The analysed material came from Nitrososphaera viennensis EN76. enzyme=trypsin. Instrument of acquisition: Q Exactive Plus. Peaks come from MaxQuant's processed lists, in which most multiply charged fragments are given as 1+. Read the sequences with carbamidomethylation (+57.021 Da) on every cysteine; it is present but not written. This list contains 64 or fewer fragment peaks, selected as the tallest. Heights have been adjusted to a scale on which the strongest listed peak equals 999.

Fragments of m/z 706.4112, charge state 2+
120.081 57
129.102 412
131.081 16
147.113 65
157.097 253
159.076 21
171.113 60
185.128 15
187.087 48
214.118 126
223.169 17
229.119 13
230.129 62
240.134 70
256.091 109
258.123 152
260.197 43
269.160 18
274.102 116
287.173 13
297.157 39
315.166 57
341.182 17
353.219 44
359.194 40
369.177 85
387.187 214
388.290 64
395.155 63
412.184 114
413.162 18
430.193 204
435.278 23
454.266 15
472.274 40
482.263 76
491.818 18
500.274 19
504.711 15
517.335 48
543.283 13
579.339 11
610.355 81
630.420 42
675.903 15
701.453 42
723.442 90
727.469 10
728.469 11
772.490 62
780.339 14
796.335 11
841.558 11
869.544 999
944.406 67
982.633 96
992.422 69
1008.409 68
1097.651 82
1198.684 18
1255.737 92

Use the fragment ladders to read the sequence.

The precursor appears at m/z 706.4112 with charge 2+; its neutral mass is 1410.808 Da.

y ladder (C-terminus first), start = water + proton (19.018):
y1 147.113: +128.095 = K
y2 260.197: +113.084 = L/I
y3 388.290: +128.093 = K
y4 517.335: +129.045 = E
y5 630.420: +113.085 = L/I
y6 701.453: +71.033 = A
y7 772.490: +71.037 = A
y8 869.544: +97.054 = P
y9 982.633: +113.089 = L/I
y10 1097.651: +115.018 = D
y12 1255.737: +158.086 = maybe A + S, or G + T; order not shown
Delta mass, final y ion to intact peptide (MH+): 156.08 = maybe G + V; order not shown

b-ion ladder, read starting at the N-terminus, from a single proton (1.007):
b(n) 157.097: +156.090 = maybe R, or G + V; order not shown
b(n) 214.118: +57.021 = G
b(n) 315.166: +101.048 = T
b(n) 430.193: +115.027 = D
b(n) 543.283: +113.090 = L/I

So far the sequence reads (156.090 Da)GTDLPAALEKLK, with masses in place of the unread parts. Any L could be I.

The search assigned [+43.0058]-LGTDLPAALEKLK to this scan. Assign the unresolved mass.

[+43.0058]-L accounts for the 156.090 gap (calc. 156.090).
Peptide mass: 1410.808 Da (calculated).

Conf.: 85%
Identified fragments:
y(1) +K: 147.113
y(2) +L: 260.197
y(3) +K: 388.290
y(4) +E: 517.335
y(5) +L: 630.420
y(6) +A: 701.453
y(7) +A: 772.490
y(8) +P: 869.544
y(8)++: 435.278
y(9) +L: 982.633
y(9)++: 491.818
y(10) +D: 1097.651
y(12) +GT: 1255.737
b(1) +[+43.0058]-L: 157.097
b(2) +G: 214.118
b(3) +T: 315.166
b(4) +D: 430.193
b(5) +L: 543.283
b(3)-H2O: 297.157
b(4)-H2O: 412.184
a(1): 129.102
a(3): 287.173
int. GT-CO: 131.081
int. GT: 159.076
int. AL: 185.128
int. DL: 229.119
int. PAA: 240.134
int. GTD-H2O: 256.091
int. GTD: 274.102
int. LPAA: 353.219
int. GTDL: 387.187
int. PAALE: 482.263
int. PAALEK: 610.355